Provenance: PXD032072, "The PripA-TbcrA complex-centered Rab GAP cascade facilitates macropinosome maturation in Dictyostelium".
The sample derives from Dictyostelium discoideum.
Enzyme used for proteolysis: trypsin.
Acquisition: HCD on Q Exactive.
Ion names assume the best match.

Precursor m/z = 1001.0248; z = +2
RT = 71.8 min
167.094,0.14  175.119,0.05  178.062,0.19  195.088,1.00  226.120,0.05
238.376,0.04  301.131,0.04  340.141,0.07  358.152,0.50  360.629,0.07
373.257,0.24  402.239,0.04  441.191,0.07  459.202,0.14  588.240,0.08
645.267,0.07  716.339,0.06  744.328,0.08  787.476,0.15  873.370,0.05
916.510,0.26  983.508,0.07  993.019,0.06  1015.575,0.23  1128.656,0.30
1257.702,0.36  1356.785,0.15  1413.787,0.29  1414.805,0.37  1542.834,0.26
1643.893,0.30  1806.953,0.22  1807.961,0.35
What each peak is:
- y1 +R, 175.119
- y3 +VV, 373.257
- y7, 787.476
- y8 +E, 916.510
- y9 +V, 1015.575
- y10 +L, 1128.656
- y11 +E, 1257.702
- y12 +V, 1356.785
- y13 +G, 1413.787
- y14 +E, 1542.834
- y15 +T, 1643.893
- y16 +Y, 1806.953
- b2 +GH, 195.088
- b3 +Y, 358.152
- b4 +T, 459.202
- b5 +E, 588.240
- b6 +G, 645.267
- b7 +V, 744.328
- b8 +E, 873.370
- b3-H2O, 340.141
- b4-H2O, 441.191
- a2, 167.094
- a7, 716.339
- int HY, 301.131
- y16 M+1, 1807.961
Match: GHYTEGVELVESVLDVVR
Confidence: 99%
Mods: none
Chemical formula: C88H141N23O30
Cleavages seen: 12 of 17
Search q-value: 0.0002
Source protein: Tubulin beta chain (tubB, P32256)
Location: 109-126
Protein's organism: Dictyostelium discoideum